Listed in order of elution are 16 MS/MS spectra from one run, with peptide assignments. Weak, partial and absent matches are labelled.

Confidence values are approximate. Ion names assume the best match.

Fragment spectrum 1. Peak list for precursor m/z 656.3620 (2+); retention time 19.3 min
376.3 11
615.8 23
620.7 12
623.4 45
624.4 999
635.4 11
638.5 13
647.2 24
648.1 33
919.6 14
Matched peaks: y(1) = 376.3 | y(3) = 635.4 | precursor-H2O²⁺ = 647.2
ID: (+229.16)-VM(+15.99)NSQMK(+229.16) (confidence 85%); or something else (confidence 15%)
Error: +0.2 ppm; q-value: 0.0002; Species: Homo sapiens

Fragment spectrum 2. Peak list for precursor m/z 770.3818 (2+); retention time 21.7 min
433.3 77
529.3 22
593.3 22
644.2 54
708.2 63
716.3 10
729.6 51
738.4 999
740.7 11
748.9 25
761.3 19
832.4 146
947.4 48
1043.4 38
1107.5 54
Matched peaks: b(3) = 593.3 | b(4) = 708.2 | y(5) = 832.4 | y(6) = 947.4
ID: (+229.16)-M(+15.99)TDDPMNNK(+229.16) (confidence 90%)
Error: +1.0 ppm; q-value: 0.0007; Species: Homo sapiens

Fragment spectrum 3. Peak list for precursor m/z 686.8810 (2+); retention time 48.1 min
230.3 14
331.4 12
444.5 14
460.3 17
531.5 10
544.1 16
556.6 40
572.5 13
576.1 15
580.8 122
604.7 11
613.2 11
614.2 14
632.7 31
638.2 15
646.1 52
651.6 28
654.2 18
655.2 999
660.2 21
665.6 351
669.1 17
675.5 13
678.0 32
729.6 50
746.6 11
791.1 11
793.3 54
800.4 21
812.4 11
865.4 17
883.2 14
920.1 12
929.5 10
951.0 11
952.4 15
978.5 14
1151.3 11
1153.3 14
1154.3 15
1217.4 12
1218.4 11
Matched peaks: b(4)-H2O = 660.2 | precursor-H2O²⁺ = 678.0 | b(5) = 793.3
ID: (+229.16)-TLSM(+15.99)DK(+229.16)GF (confidence 90%)
Error: +0.0 ppm; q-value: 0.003; Species: Homo sapiens

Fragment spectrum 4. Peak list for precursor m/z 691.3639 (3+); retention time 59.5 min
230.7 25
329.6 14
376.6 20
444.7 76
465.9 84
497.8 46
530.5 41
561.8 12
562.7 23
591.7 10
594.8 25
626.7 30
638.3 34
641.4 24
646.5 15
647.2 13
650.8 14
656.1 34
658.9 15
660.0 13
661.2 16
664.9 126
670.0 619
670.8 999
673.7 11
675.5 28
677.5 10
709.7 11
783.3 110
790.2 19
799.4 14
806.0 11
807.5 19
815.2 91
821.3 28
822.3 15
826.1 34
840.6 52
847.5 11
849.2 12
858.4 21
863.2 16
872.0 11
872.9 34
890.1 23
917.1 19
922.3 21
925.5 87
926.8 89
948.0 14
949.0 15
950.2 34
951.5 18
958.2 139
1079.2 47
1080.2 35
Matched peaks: y(11)²⁺ = 815.2 | b(5) = 821.3 | b(5)+i = 822.3 | b(6) = 950.2 | b(7) = 1079.2 | b(7)+i = 1080.2
ID: (+229.16)-VDFTEEEISNM(+15.99)RK(+229.16) (confidence 90%)
Error: +1.8 ppm; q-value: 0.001; Species: Homo sapiens

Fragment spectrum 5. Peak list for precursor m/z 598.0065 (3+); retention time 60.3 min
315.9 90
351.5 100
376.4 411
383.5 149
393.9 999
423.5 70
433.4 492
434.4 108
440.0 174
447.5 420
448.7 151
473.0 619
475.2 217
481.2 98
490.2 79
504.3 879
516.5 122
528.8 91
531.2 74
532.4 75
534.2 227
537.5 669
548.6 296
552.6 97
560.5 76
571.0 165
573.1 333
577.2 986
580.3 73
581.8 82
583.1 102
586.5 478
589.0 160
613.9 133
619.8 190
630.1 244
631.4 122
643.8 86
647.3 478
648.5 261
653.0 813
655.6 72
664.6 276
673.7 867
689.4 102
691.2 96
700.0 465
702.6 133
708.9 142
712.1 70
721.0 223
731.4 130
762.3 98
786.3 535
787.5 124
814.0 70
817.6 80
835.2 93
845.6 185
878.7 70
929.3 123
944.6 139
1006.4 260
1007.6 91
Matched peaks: y(1) = 376.4 | b(5)²⁺ = 423.5 | y(2) = 447.5 | b(6)²⁺ = 473.0 | b(7)²⁺ = 537.5 | b(8)²⁺ = 573.1 | b(9)²⁺ = 630.1 | y(4) = 648.5 | b(10)-H2O²⁺ = 664.6 | b(10)²⁺ = 673.7 | b(11)-H2O²⁺ = 700.0 | b(11)²⁺ or y(11)-H2O²⁺ = 708.9 | a(5) = 817.6 | b(5) = 845.6 | b(6) = 944.6
ID: (+229.16)-QM(+15.99)LLNVEANSAK(+229.16) (confidence 90%)
Error: +0.6 ppm; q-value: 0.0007; Species: Homo sapiens

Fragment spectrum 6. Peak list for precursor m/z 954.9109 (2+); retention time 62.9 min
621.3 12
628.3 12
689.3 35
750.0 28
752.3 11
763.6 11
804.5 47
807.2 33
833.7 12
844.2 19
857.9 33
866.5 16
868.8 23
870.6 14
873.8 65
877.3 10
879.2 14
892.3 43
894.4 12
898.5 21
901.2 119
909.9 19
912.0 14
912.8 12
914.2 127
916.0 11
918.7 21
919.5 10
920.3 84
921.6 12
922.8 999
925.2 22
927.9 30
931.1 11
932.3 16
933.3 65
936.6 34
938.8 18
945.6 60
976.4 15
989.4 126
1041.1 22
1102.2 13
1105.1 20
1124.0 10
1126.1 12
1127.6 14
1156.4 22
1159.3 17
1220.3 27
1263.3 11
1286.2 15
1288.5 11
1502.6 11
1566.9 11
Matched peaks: b(4) = 689.3 | b(5) = 804.5 | b(6) = 933.3 | y(9) = 1220.3
ID: (+229.16)-LC(+57.02)ADDEC(+57.02)SM(+15.99)LMYR (confidence 50%); or (+229.16)-LC(+57.02)ADDEC(+57.02)SMLM(+15.99)YR (confidence 40%)
Positional isomers that this scan does not fully resolve.
Species: Homo sapiens

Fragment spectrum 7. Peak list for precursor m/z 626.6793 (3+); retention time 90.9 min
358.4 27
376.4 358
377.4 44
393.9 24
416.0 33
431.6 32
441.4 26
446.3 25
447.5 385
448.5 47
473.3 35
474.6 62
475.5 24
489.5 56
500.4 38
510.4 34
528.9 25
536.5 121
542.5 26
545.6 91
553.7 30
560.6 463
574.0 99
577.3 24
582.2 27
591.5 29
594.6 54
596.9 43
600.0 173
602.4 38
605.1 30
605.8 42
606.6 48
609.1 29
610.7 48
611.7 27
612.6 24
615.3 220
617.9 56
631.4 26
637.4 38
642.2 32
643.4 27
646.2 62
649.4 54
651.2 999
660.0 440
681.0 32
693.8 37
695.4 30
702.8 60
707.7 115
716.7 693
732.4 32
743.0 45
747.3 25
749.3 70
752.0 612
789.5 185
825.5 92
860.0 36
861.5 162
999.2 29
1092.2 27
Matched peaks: y(1)-H2O = 358.4 | y(1) = 376.4 | y(1)+i = 377.4 | y(2) = 447.5 | y(2)+i = 448.5 | b(2) = 489.5 | b(7)²⁺ = 500.4 | y(8)-H2O²⁺ = 536.5 | y(8)²⁺ = 545.6 | y(3) = 560.6 | b(8)²⁺ = 574.0 | b(9)-H2O²⁺ = 615.3 | b(10)-H2O²⁺ = 651.2 | b(10)²⁺ = 660.0 | b(11)-H2O²⁺ = 707.7 | b(11)²⁺ = 716.7 | b(12)²⁺ = 752.0 | b(5) = 789.5
ID: (+229.16)-MQDNAPLM(+15.99)TALAK(+229.16) (confidence 99%)
Error: +0.2 ppm; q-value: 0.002; Species: Homo sapiens

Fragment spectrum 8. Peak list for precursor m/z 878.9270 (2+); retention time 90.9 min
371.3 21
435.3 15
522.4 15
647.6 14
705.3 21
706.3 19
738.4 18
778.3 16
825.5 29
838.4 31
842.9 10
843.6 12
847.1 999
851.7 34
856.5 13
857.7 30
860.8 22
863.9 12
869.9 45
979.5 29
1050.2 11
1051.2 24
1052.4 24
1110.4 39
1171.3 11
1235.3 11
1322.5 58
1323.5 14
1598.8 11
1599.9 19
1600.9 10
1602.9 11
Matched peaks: y(3) = 435.3 | b(4) = 738.4 | b(5) = 851.7 | precursor-H2O²⁺ = 869.9 | b(6) = 979.5 | b(7) = 1110.4 | b(9) = 1322.5 | b(9)+i = 1323.5
ID: (+229.16)-YESELQMPDIM(+15.99)R (confidence 90%)
Error: +1.1 ppm; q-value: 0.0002; Species: Homo sapiens

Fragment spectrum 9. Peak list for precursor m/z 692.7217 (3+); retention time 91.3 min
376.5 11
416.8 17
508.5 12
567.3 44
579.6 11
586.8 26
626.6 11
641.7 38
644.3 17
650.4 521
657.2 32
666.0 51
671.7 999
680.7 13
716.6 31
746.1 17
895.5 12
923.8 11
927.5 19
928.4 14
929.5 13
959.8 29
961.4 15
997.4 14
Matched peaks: y(9)²⁺ = 650.4 | y(4) = 716.6
ID: (+229.16)-TNLAM(+15.99)M(+15.99)RPALPGWK(+229.16) (confidence 90%)
Error: +0.3 ppm; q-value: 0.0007; Species: Homo sapiens

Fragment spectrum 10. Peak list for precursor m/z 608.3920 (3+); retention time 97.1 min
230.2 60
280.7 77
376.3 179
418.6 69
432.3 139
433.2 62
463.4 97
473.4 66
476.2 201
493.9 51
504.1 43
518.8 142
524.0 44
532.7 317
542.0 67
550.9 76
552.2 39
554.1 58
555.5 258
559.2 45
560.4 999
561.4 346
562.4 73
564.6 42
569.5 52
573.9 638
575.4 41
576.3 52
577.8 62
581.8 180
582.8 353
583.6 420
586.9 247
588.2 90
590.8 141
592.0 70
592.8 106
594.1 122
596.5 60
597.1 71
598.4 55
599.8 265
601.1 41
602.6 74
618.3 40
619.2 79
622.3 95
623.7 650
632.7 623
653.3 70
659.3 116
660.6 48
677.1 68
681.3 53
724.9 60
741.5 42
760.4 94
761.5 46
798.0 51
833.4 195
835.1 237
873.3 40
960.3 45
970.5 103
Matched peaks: y(1) = 376.3 | b(3)²⁺ = 432.3 | y(2) = 463.4 | b(4)²⁺ = 476.2 | b(5)²⁺ = 532.7 | y(3) = 560.4 | y(3)+i = 561.4 | b(6)-H2O²⁺ = 573.9 | b(6)²⁺ = 582.8 | b(7)-H2O²⁺ = 623.7 | b(7)²⁺ = 632.7 | y(4) = 659.3 | y(5) = 760.4 | y(5)+i = 761.5
ID: (+229.16)-K(+229.16)YISITVPSK(+229.16) (confidence 99%)
Error: +0.3 ppm; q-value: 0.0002; Species: Homo sapiens

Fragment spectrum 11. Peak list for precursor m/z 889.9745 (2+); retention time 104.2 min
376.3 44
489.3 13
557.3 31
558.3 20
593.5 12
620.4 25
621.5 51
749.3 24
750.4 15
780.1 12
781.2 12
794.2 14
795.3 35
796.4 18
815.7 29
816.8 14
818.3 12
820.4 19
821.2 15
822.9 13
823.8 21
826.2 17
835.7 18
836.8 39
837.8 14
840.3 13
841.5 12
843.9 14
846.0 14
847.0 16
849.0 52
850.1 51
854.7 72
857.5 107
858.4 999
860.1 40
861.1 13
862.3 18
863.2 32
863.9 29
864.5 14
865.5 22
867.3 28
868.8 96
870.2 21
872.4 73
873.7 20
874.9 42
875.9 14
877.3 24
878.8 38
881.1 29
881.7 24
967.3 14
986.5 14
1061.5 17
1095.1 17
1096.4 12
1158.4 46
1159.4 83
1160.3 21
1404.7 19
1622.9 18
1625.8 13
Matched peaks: y(1) = 376.3 | y(3) = 620.4 | y(4) = 749.3 | y(4)+i = 750.4 | precursor-H2O²⁺ = 881.1 | b(8) = 1159.4 | b(8)+i = 1160.3
ID: (+229.16)-DM(+15.99)EPQLAEMIK(+229.16) (confidence 90%)
Error: -0.9 ppm; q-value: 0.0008; Species: Homo sapiens

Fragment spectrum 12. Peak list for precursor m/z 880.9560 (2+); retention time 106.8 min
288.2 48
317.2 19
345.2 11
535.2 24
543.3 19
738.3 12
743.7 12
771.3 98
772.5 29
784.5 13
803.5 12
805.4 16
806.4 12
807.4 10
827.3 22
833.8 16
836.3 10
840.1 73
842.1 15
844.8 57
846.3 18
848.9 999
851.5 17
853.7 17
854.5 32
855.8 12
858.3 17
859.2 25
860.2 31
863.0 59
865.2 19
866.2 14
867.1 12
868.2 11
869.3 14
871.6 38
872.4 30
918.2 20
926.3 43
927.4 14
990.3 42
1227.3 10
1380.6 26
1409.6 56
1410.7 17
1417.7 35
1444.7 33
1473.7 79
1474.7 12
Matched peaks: y(2) = 288.2 | b(5) = 771.3 | y(13) = 1444.7 | b(12) = 1473.7 | b(12)+i = 1474.7
ID: (+229.16)-SPELDAM(+15.99)AALNDIR (confidence 90%)
Error: -0.2 ppm; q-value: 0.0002; Species: Homo sapiens

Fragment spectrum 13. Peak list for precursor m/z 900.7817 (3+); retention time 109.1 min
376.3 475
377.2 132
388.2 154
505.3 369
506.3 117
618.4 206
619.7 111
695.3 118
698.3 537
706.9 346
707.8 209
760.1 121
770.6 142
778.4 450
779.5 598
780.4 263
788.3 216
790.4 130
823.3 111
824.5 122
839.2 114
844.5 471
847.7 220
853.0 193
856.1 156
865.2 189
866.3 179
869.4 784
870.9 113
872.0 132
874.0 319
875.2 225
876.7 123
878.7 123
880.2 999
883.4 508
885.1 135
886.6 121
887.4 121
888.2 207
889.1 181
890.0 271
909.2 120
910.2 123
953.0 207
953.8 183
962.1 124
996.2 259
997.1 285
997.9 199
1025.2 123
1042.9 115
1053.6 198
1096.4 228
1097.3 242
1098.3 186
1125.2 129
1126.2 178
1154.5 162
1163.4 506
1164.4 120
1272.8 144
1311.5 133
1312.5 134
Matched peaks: y(1) = 376.3 | y(1)+i = 377.2 | b(2) = 388.2 | y(2) = 505.3 | y(2)+i = 506.3 | y(3) = 618.4 | b(5) = 695.3 | b(12)²⁺ = 706.9 | y(4) = 778.4 | b(13)-H2O²⁺ = 779.5 | b(13)²⁺ = 788.3 | b(14)²⁺ = 853.0 | b(16)-H2O²⁺ = 953.0 | b(16)²⁺ = 962.1 | b(19)²⁺ = 1163.4
ID: (+229.16)-ASPPLQDSASQTYESMC(+57.02)LEK(+229.16) (confidence 99%)
Error: +1.6 ppm; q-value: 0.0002; Species: Homo sapiens

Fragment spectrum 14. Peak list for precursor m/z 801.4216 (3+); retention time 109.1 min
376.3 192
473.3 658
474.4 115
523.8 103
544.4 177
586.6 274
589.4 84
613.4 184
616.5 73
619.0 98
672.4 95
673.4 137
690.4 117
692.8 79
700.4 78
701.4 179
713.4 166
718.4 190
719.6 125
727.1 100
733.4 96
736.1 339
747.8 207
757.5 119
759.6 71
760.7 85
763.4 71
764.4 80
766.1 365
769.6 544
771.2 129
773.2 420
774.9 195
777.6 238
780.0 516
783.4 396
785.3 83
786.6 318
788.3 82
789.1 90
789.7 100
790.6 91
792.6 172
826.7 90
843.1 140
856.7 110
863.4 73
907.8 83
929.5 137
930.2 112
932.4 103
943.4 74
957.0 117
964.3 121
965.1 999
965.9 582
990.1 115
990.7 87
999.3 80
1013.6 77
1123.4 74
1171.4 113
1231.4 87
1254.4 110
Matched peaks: y(1) = 376.3 | y(2) = 473.3 | y(2)+i = 474.4 | y(3) = 544.4 | b(9)-H2O²⁺ = 619.0 | y(4) = 672.4 | b(4) = 733.4 | b(14)²⁺ = 930.2 | y(6)-NH3 = 943.4 | b(15)²⁺ = 965.9 | y(16)²⁺ = 1013.6
ID: (+229.16)-FDQLYGSTITSC(+57.02)QQAPK(+229.16) (confidence 99%)
Error: +3.2 ppm; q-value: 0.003; Species: Homo sapiens

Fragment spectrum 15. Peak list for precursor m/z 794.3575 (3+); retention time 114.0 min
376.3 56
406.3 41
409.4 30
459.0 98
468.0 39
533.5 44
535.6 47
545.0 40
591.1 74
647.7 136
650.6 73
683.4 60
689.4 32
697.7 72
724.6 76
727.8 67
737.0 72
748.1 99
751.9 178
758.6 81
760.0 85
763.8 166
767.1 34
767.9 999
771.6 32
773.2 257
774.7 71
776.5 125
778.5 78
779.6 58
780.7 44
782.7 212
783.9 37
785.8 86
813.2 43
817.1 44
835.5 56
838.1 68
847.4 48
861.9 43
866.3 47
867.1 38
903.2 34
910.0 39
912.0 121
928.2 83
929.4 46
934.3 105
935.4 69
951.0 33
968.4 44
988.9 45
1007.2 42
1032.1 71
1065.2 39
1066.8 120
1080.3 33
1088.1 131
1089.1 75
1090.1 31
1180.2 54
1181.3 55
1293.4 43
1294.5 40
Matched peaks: b(9)²⁺ = 647.7 | b(4) = 748.1 | y(7) = 813.2 | b(12)²⁺ = 866.3 | y(8) = 928.2 | b(6) = 934.3 | b(6)+i = 935.4 | b(16)-H2O²⁺ or b(16)-NH3²⁺ = 1066.8 | y(9) = 1088.1 | y(9)+i = 1089.1 | b(8) = 1180.2 | b(9) = 1293.4 | b(9)+i = 1294.5
ID: (+229.16)-IQNYSVMDIC(+57.02)DYDESSGR (confidence 90%)
Error: -0.3 ppm; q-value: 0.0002; Species: Homo sapiens

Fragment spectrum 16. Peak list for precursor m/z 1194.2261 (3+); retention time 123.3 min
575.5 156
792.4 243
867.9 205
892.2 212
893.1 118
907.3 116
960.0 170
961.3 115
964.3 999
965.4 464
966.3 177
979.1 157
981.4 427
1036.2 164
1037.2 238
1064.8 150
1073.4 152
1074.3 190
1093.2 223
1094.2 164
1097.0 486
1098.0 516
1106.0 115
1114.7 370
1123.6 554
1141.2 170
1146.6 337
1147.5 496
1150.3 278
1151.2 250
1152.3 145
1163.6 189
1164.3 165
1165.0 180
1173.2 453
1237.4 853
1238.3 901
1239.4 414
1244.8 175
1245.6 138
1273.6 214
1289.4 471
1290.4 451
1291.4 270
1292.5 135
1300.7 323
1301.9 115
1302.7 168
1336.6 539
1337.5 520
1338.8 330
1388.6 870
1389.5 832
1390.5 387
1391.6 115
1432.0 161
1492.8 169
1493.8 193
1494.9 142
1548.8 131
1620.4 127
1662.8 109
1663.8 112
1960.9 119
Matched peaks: y(8)²⁺ or y(3) = 575.5 | y(5) = 792.4 | b(6) = 892.2 | b(6)+i = 893.1 | y(6) = 907.3 | y(16)²⁺ = 960.0 | b(7)-H2O = 961.3 | y(7) = 964.3 | y(7)+i = 965.4 | b(7) = 979.1 | b(17)²⁺ = 981.4 | b(8) = 1036.2 | b(19)²⁺ = 1073.4 | b(9) = 1093.2 | b(9)+i = 1094.2 | y(18)²⁺ = 1097.0 | y(19)²⁺ = 1146.6 | y(8) = 1150.3 | y(8)+i = 1151.2 | b(21)-H2O²⁺ = 1163.6 | y(9) = 1237.4 | y(21)²⁺ = 1244.8 | y(22)²⁺ = 1273.6 | b(11) = 1289.4 | b(11)+i = 1290.4 | y(10) = 1336.6 | b(12) = 1388.6 | b(12)+i = 1389.5 | y(12) = 1492.8 | y(12)+i = 1493.8 | b(13) = 1548.8 | y(13) = 1620.4 | b(17) = 1960.9
ID: (+229.16)-DSC(+57.02)QGDSGGPVVC(+57.02)NGQLQGVVSWGDGC(+57.02)AQK(+229.16) (confidence 99%)
Error: +0.5 ppm; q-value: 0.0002; Species: Homo sapiens

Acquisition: Sample organism: Homo sapiens. Conditions of this sample: run type: fraction series; material: hiPSC-derived pancreatic endocrine cells and adult pancreatic islets (mixed in TMT pool); extract: basic pH reversed-phase peptide fraction. The protease used was trypsin. Setup: Orbitrap Fusion, CID. The fragment scans are low resolution (about ±0.5 m/z).